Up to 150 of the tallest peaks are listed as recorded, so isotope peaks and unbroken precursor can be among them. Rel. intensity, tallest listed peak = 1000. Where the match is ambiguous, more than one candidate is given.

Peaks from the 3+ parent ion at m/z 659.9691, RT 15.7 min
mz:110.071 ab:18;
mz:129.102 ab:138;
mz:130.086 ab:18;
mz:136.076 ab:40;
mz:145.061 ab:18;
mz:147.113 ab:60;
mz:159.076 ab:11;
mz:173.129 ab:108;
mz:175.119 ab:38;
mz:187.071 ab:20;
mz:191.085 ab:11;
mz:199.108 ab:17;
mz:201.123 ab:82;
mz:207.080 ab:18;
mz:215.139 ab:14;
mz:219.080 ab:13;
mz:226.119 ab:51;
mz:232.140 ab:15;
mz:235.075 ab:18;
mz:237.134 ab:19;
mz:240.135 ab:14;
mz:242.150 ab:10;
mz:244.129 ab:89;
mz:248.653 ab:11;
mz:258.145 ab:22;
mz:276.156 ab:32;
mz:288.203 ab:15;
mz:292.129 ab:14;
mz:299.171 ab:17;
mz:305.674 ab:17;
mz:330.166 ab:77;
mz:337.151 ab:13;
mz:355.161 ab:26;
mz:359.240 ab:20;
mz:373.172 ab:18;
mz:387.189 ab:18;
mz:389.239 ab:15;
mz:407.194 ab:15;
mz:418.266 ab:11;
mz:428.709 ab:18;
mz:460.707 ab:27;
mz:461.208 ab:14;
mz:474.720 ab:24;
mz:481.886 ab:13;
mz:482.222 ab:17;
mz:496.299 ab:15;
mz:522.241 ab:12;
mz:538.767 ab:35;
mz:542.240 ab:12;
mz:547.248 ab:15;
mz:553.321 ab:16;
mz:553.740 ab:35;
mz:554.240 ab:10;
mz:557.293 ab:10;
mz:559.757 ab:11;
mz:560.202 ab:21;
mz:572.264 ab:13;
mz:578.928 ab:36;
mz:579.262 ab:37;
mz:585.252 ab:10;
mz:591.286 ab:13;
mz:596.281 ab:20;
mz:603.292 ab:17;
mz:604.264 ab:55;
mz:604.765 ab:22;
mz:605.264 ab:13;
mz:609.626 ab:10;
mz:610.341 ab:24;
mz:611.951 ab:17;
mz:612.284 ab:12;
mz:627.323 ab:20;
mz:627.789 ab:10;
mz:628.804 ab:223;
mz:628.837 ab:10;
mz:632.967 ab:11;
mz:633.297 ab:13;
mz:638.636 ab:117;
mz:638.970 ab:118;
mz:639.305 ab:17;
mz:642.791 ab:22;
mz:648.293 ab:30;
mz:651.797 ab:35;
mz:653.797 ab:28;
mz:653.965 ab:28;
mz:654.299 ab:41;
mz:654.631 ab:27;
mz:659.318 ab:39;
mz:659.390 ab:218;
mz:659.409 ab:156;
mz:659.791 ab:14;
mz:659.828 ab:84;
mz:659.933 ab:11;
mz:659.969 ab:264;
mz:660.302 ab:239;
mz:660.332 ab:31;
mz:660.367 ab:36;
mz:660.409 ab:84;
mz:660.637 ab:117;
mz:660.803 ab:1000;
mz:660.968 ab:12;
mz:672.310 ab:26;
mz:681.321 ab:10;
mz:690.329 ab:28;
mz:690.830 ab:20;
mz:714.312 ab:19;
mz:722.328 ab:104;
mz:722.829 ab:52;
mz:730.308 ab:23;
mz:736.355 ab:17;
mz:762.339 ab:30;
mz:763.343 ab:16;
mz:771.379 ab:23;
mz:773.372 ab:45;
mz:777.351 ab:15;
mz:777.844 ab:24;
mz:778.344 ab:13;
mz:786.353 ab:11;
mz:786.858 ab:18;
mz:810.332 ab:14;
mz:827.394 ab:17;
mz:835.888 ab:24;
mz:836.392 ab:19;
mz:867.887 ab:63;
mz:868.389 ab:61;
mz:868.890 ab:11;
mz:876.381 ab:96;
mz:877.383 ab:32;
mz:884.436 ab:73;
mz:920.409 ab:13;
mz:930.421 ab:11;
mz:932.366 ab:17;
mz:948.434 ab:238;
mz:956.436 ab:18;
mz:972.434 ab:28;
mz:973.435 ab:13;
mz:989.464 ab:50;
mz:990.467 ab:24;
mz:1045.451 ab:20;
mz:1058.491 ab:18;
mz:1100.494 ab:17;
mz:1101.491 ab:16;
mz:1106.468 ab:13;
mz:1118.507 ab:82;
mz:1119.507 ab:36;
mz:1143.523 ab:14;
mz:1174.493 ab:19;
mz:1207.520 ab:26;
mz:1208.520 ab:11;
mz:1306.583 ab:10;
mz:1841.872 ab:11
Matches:
  SGVYQHVTGEM(+15.99)M(+31.99)GGHAIR (strong)
PTMs: oxidation on M11 and dioxidation on M12; Precursor error: +1.1 ppm; Matched intensity: 36%; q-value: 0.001; Protein match: Cathepsin B (CTSB, P07858); Residues: 264-281; Taxon: Homo sapiens
Annotation: H immonium = 110.07; Y immonium = 136.08; b2+ = 145.06; y1+ = 175.12; b3-H2O+ = 226.12; int. VTG-H2O = 240.14; b3+ = 244.13; y4++ = 248.65; int. VTG = 258.15; y2+ = 288.20; y6++ = 305.67; y3+ = 359.24; y7++ = 387.19; b4+ = 407.19; y8-CH4SO++ = 428.71; y8++ = 460.71; y8++ iso1 = 461.21; y4+ = 496.30; y5+ = 553.32; y10++ = 553.74; y10++ iso1 = 554.24; y11-CH4SO++ = 572.26; y15+++ = 578.93; y15+++ iso1 = 579.26; y11++ = 604.26; y11++ iso1 = 604.77; y11++ iso2 = 605.26; y6+ = 610.34; y16+++ = 611.95; y16+++ iso1 = 612.28; precursor-CH4SO+++ = 638.64; precursor-CH4SO+++ iso1 = 638.97; precursor-CH4SO+++ iso2 = 639.31; y12++ = 653.80; precursor-H2O+++ = 653.97; precursor-NH3+++ = 654.30; precursor-NH3+++ iso1 = 654.63; precursor+++ = 659.97; precursor+++ iso1 = 660.30; b6+ = 672.31; y13-CH4SO++ = 690.33; y13-CH4SO++ iso1 = 690.83; y13++ = 722.33; y13++ iso1 = 722.83; b7+ = 771.38; y7+ = 773.37; y14-H2O++ = 777.35; y14-NH3++ = 777.84; y14-NH3++ iso1 = 778.34; y14++ = 786.35; y14++ iso1 = 786.86; b15++ = 810.33; y15-CH4SO++ = 835.89; y15-CH4SO++ iso1 = 836.39; y15++ = 867.89; y15++ iso1 = 868.39; y15++ iso2 = 868.89; y8+ = 920.41; b10+ = 1058.49; y10+ = 1106.47; y11-CH4SO+ = 1143.52; y11+ = 1207.52; y11+ iso1 = 1208.52; y12+ = 1306.58

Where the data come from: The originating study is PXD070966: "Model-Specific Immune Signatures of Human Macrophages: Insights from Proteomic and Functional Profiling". Taxon: Homo sapiens. Recorded for this sample: material: PBMC-derived macrophages; treatment: untreated; time: 48 h; medium: RPMI-1640 with 5% human serum and M-CSF. The digest was prepared with trypsin. The instrument was Orbitrap Exploris 480, and the fragmentation method was HCD.